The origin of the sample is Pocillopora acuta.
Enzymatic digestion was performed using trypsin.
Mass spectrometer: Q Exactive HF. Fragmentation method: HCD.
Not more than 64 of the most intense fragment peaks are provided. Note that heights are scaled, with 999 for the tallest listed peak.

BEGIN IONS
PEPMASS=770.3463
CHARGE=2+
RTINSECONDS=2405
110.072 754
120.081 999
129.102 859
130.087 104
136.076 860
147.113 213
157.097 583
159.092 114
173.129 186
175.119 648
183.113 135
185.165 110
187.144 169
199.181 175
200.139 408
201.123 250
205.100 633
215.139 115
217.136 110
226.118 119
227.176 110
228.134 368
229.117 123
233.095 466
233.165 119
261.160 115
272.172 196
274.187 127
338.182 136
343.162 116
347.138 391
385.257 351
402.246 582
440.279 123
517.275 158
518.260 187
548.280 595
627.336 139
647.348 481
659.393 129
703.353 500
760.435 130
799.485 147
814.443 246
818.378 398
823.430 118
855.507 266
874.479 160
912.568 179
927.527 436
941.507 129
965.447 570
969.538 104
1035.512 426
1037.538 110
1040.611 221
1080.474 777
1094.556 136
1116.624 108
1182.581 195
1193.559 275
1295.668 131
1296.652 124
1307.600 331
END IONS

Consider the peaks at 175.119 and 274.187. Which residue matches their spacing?
The separation is 99.068, consistent with valine (V) at residue mass 99.068.

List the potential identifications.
{"TMNLDFDWDGAVR": "very strong, 99%"}

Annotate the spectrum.
  120.08 immonium F
  159.09 immonium W
  175.12 y1
  205.10 a2
  228.13 internal GAV
  233.10 b2
  274.19 y2
  343.16 internal NLD
  347.14 b3
  402.25 y4
  517.28 y5
  703.35 y6
  818.38 y7
  965.45 y8
  1080.47 y9
  1193.56 y10
  1307.60 y11
Likely interfering peptide: GTGNVEDDLIIFPDDIEYKR (3+), giving y6 823.43, y8 1035.51, y9 1182.58, y10 1295.67